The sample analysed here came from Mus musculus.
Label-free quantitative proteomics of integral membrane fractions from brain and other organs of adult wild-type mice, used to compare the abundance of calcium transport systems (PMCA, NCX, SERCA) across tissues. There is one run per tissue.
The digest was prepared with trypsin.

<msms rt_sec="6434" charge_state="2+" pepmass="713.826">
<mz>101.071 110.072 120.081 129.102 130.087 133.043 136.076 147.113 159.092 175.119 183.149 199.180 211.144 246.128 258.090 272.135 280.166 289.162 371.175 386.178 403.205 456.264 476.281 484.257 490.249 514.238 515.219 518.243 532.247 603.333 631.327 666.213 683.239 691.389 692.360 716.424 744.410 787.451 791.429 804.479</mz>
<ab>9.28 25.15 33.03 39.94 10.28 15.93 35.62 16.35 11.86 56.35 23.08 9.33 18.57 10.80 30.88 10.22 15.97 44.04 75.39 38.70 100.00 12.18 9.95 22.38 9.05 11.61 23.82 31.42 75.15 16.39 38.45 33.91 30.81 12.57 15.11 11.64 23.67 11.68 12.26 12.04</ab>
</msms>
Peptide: LPC[Carbamidomethyl]IFIC[Trioxidation]ENNR
Confidence in the match: fairly confident
Lower-ranked matches: none found
Chemical formula: C59H95N17O20S2
Calculated monoisotopic mass: 1425.6381 Da
Matched intensity: 73%
Bonds covered: 9 of 10
From protein: Pyruvate dehydrogenase E1 component subunit alpha, somatic form, mitochondrial (Pdha1, P35486)
Location: 216-226
Taxon: Mus musculus
Stretches of unproven order: L1-P2
Fragment matches:
120.081 Imm-F
133.043 Imm-C(cam)
175.119 y1
183.149 a2
211.144 b2
258.090 internal PC[Carbamidomethyl]
272.135 y2-NH3
289.162 y2
371.175 b3
386.178 y3-NH3
403.205 y3
456.264 a4
484.257 b4
514.238 y4-H2O
515.219 y4-NH3
518.243 internal PC[Carbamidomethyl]IF
532.247 y4
603.333 a5
631.327 b5
666.213 y5-NH3
683.239 y5
744.410 b6